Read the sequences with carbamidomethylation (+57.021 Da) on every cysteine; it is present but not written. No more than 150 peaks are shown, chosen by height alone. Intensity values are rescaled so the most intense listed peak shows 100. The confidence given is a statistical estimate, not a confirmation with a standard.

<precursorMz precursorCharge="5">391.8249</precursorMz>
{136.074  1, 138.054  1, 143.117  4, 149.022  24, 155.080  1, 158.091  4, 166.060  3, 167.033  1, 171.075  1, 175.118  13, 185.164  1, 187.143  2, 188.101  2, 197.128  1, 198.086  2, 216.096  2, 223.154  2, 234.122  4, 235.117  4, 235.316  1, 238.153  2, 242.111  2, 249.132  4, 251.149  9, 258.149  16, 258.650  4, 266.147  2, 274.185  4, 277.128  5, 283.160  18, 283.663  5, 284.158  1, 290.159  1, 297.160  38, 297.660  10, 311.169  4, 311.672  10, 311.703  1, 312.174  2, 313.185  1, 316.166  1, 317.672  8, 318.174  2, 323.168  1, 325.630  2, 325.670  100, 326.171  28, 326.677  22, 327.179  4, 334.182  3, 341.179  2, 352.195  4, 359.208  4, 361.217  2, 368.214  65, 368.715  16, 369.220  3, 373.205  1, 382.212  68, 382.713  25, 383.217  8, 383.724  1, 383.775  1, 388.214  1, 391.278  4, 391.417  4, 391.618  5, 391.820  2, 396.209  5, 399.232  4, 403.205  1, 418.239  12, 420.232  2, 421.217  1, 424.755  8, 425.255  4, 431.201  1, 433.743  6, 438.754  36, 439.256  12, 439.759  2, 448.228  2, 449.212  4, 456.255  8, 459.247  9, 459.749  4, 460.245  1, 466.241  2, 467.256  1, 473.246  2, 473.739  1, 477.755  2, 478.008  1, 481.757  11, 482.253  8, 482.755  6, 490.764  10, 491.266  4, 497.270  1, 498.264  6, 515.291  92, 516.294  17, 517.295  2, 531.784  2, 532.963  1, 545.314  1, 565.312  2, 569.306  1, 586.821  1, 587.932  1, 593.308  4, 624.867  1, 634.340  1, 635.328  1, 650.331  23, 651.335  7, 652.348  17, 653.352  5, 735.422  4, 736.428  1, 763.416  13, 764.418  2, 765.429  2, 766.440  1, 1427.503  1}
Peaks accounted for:
175.118  y(1)+ +R
274.185  y(2)+ +V
361.217  y(3)+ +S
418.239  y(4)+ +G
515.291  y(5)+ +P
258.149  y(5)++
652.348  y(6)+ +H
433.743  y(8)++ +TL
490.764  y(9)++ +N
399.232  b(3)+ +RLE
456.255  b(4)+ +G
593.308  b(5)+ +H
297.160  b(5)++
650.331  b(6)+ +G
325.670  b(6)++
763.416  b(7)+ +I
382.212  b(7)++
438.754  b(8)++ +L
158.091  y(1)-NH3+
498.264  y(5)-NH3+
634.340  y(6)-H2O+
635.328  y(6)-NH3+
317.672  y(6)-H2O++
481.757  y(9)-H2O++
482.253  y(9)-NH3++
531.784  y(10)-NH3++
373.205  b(7)-H2O++
586.821  b(11)-H2O++
735.422  a(7)+
391.820  precursor^5
155.080  internal PG
188.101  internal NT-CO
198.086  internal NT-H2O
216.096  internal NT
223.154  internal LH-CO
235.117  internal HP
242.111  internal PGS
251.149  internal LH
334.182  internal TLH-H2O
341.179  internal PGSV
352.195  internal TLH
466.241  internal NTLH
258.650  y(5)++ M+1
297.660  b(5)++ M+1
318.174  y(6)-H2O++ M+1
326.171  b(6)++ M+1
382.713  b(7)++ M+1
383.217  b(7)++ M+2
439.256  b(8)++ M+1
439.759  b(8)++ M+2
482.755  y(9)-NH3++ M+1
491.266  y(9)++ M+1
516.294  y(5)+ M+1
517.295  y(5)+ M+2
651.335  b(6)+ M+1
653.352  y(6)+ M+1
736.428  a(7)+ M+1
764.418  b(7)+ M+1
Likeliest peptide: RLEGHGILVNTLHPGSVR
How sure: very high
Also possible: none
Modifications: none
Molecular formula: C85H143N29O24
Calculated mass: 1954.0861 Da
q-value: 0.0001
Measured neutral mass: 1954.088 Da
Order taken from the database: R1-E3, T11-L12

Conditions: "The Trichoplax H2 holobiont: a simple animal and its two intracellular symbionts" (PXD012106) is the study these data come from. The sample derives from Trichoplax sp. H2. Experimental condition: material: whole animals. Proteolysis: trypsin. Instrument: Q Exactive (fragmentation by HCD).